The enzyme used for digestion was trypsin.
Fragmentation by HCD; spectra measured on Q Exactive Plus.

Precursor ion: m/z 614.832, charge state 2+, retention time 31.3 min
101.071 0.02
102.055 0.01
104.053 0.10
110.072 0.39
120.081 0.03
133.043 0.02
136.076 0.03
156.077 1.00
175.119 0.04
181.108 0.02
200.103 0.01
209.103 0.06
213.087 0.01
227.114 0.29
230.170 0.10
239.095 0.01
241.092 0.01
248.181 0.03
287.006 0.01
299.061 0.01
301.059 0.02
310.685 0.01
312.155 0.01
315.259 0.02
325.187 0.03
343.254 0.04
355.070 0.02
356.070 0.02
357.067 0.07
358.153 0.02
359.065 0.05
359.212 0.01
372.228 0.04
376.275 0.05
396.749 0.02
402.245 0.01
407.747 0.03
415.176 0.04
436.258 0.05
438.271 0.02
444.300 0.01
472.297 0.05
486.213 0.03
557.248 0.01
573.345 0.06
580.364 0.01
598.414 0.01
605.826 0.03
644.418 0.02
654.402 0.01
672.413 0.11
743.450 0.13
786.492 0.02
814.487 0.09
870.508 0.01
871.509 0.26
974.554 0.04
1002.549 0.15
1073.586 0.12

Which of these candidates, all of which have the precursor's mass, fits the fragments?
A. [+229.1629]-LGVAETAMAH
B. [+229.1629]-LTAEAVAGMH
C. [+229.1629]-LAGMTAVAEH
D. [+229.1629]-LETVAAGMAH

D, that is, [+229.1629]-LETVAAGMAH. The b and y ions that match come to 7 for A, 6 for B, 3 for C and 15 for D.

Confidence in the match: confident, 99%
Assigned peaks: {"y1": 156.08, "immonium H": 110.07, "y2": 227.11, "b7": 871.51, "b8": 1002.55, "b5": 743.45, "b9": 1073.59, "b4": 672.41, "immonium M": 104.05, "intact tag": 230.17, "b6": 814.49, "y2-H2O": 209.10, "b3": 573.35, "b2": 472.30, "y4": 415.18, "b1": 343.25, "a8": 974.55, "p-H2O²⁺": 605.83, "y5": 486.21, "y3": 358.15, "a1": 315.26, "a4": 644.42, "a6": 786.49, "b4-H2O": 654.40, "y6": 557.25, "immonium E": 102.06, "a2": 444.30, "int. AAG": 200.10}